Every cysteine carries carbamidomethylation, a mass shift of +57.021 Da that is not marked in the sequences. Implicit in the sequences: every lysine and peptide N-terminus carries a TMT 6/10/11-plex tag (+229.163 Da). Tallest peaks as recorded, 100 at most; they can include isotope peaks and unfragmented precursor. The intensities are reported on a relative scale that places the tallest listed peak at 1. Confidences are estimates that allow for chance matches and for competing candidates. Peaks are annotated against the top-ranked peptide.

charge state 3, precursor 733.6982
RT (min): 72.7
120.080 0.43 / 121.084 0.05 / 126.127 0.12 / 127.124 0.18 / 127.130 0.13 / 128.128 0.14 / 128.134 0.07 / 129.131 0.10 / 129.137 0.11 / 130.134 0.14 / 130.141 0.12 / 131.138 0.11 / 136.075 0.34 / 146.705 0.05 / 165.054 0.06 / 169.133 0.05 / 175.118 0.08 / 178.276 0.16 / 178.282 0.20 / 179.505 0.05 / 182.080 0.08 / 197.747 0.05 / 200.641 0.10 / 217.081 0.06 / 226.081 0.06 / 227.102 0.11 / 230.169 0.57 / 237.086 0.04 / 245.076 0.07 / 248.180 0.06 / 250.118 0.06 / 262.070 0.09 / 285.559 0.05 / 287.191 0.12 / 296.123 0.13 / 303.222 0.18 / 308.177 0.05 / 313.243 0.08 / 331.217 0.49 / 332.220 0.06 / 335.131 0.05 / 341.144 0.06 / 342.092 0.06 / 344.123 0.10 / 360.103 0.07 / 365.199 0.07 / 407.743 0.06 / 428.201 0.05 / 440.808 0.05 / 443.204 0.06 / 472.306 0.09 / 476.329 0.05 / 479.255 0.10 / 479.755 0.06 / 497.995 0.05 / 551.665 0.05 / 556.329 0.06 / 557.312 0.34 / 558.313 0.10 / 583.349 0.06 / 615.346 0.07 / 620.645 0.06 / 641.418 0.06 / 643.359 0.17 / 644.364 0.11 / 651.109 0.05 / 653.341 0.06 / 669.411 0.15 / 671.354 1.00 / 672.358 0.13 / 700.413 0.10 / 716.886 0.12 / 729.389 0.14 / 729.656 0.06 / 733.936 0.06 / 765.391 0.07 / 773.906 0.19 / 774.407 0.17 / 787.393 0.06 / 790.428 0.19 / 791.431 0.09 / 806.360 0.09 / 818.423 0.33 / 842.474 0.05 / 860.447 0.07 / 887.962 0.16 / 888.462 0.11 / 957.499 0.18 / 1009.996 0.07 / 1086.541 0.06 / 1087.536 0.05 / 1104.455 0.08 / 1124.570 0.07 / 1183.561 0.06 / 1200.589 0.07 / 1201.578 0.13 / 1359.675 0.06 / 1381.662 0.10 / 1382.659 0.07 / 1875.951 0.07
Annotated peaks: Imm-F (120.08) | Imm-F 13C (121.08) | reporter ion (126.13) | reporter ion (127.12) | reporter ion (127.13) | reporter ion (128.13) | reporter ion (128.13) | reporter ion (129.13) | reporter ion (129.14) | reporter ion (130.13) | reporter ion (130.14) | reporter ion (131.14) | Imm-Y (136.08) | y1 (182.08) | internal-DE-CO (217.08) | internal-PE (227.10) | intact tag (230.17) | internal-DE (245.08) | y2 (296.12) | a1 (303.22) | b1 (331.22) | b1 13C (332.22) | internal-PEN (341.14) | internal-KN (472.31) | b3 (557.31) | b3 13C (558.31) | internal-PCK (615.35) | a4 (643.36) | a4 13C (644.36) | b4-H2O (653.34) | b4 (671.35) | b4 13C (672.36) | internal-KNLD (700.41) | b8 2+ (716.89) | internal-PCKN (729.39) | b9-NH3 2+ (765.39) | b9 2+ (773.91) | b9 2+ 13C (774.41) | a5 (790.43) | a5 13C (791.43) | b5 (818.42) | internal-PCKNL (842.47) | b11 2+ (887.96) | b11 2+ 13C (888.46) | internal-PCKNLD (957.50) | y7 (1124.57) | y9 (1381.66) | y9 13C (1382.66)
Match: TPENFPCKNLDENY, probability 99%
Modified residues: only the fixed ones
Theoretical neutral mass: 2198.0720 Da
Precursor error: +0.4 ppm
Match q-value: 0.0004
Cleavage: one end was not made by the enzyme
Residues the ladder does not order: P2-E3, P6-C7, L10-D11

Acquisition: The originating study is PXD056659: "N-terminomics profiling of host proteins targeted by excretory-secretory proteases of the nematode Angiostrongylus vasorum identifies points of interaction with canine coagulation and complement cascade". Species listed for the study: Canis lupus familiaris and Angiostrongylus vasorum. Conditions of this sample: material: plasma (citrate); health: healthy; tmt channels: Angiostrongylus vasorum ESP-treated and PBS control, 5 dogs each; extract: post-polymer N-terminal peptides (TAILS). Digestion: trypsin. Tandem mass spectra were obtained on Orbitrap Fusion Lumos by means of HCD fragmentation.